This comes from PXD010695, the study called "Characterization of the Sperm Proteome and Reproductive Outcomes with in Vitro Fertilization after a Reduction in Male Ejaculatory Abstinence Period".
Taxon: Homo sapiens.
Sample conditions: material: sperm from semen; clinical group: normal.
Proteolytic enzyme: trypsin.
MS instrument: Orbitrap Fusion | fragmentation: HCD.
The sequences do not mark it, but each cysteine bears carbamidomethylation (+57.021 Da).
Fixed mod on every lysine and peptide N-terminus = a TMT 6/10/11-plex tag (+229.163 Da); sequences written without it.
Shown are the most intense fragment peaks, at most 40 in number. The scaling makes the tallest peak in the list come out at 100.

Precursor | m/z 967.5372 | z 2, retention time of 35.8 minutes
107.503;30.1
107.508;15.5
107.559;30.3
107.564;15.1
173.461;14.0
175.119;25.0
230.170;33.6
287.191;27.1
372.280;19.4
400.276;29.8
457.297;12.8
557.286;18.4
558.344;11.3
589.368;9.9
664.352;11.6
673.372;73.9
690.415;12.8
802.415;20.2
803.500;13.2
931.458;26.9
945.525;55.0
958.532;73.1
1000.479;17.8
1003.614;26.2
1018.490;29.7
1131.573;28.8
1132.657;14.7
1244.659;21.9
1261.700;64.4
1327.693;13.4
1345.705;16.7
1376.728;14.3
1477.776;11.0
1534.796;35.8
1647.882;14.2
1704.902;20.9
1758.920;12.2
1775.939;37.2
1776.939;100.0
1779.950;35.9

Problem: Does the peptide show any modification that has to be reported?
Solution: Negative.

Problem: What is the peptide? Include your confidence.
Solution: GLGTDEESILTLLTSR (prob. 0.99)

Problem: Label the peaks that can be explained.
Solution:
175.119 → y1
230.170 → intact tag
287.191 → b1
372.280 → a2
400.276 → b2
457.297 → b3
558.344 → b4
589.368 → y5
673.372 → b5
690.415 → y6
802.415 → b6
803.500 → y7
931.458 → b7
958.532 → precursor-H2O^2+
1000.479 → b8-H2O
1003.614 → y9
1018.490 → b8
1131.573 → b9
1132.657 → y10
1244.659 → b10
1261.700 → y11
1327.693 → b11-H2O
1345.705 → b11
1376.728 → y12
1477.776 → y13
1534.796 → y14
1647.882 → y15

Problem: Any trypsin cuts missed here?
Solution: No site was missed.

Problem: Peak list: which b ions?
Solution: b1, b2, b3, b4, b5, b6, b7, b8, b9, b10 and b11.

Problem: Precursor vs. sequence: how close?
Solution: Taking 967.5358 as the calculated m/z, the error equals +1.4 ppm.

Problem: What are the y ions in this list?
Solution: y1, y5, y6, y7, y9, y10, y11, y12, y13, y14 and y15.